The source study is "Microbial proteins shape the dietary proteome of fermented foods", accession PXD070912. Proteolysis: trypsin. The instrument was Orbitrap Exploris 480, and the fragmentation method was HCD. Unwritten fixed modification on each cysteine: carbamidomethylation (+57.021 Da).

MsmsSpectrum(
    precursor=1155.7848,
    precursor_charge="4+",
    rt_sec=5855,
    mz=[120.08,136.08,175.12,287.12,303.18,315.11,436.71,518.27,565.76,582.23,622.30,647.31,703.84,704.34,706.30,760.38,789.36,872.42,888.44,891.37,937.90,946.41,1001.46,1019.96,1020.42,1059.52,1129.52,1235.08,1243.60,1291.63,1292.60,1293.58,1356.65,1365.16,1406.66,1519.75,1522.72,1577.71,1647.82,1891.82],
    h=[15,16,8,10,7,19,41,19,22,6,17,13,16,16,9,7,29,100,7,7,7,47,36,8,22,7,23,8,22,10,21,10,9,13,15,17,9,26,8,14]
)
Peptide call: RPSYTNGPQEIYIQQGN(+0.98)GIFGM(+15.99)IFPGCPSTYQEPQESQQR [0.80]
Ion assignments:
120.08,imm. F
136.08,imm. Y
175.12,y1
303.18,y2
315.11,internal-PGC
436.71,y7^2
518.27,y4
565.76,b10^2
622.30,b11^2
647.31,y5
703.84,b12^2
704.34,b12^2 iso1
706.30,internal-PSTYQE
760.38,b13^2
789.36,y13^2
872.42,y7
888.44,b15^2
937.90,y16-NH3^2
946.41,y16^2
1059.52,b19^2
1129.52,y9
1235.08,b22^2
1243.60,b11
1356.65,b24-NH3^2
1365.16,b24^2
1406.66,b12
1519.75,b13
1577.71,y13
1647.82,b14
1891.82,y16